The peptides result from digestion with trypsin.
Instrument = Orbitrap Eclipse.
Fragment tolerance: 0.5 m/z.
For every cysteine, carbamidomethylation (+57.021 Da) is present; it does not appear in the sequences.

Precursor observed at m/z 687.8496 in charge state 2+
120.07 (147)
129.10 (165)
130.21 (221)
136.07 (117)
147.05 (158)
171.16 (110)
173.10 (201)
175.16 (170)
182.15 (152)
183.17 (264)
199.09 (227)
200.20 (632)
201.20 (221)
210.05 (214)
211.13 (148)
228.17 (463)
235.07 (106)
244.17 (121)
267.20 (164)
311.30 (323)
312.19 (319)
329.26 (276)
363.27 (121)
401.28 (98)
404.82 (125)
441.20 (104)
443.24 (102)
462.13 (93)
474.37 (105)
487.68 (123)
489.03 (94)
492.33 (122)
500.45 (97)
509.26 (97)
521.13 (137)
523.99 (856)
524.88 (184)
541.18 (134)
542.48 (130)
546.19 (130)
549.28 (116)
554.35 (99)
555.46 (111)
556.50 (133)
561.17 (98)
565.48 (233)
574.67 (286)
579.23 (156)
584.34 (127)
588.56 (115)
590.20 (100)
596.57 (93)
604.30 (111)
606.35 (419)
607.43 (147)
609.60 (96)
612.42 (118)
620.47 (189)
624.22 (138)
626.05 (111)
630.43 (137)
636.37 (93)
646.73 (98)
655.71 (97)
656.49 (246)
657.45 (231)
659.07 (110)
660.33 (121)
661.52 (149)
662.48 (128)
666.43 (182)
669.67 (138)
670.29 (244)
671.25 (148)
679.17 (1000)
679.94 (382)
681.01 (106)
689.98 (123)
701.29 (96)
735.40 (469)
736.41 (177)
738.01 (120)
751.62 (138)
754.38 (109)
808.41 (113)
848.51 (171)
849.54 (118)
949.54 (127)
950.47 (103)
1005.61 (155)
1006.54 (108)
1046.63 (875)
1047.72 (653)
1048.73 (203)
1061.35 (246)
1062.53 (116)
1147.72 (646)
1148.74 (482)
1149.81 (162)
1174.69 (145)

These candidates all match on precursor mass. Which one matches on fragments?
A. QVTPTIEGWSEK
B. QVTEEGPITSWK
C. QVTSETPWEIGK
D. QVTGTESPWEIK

(A)
b and y ion matches: 14 for A, 9 for B, 9 for C and 9 for D.

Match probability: 0.99
Ion assignments:
- y1, 147.05
- a2, 200.20
- b2, 228.17
- b3-H2O, 311.30
- b3, 329.26
- y3, 363.27
- b5-H2O, 509.26
- y9²⁺, 523.99
- y4, 549.28
- y5, 606.35
- y5 iso1, 607.43
- parent-H2O²⁺, 679.17
- y6, 735.40
- y6 iso1, 736.41
- y7, 848.51
- y7 iso1, 849.54
- y8, 949.54
- y9, 1046.63
- y9 iso1, 1047.72
- y10, 1147.72
- y10 iso1, 1148.74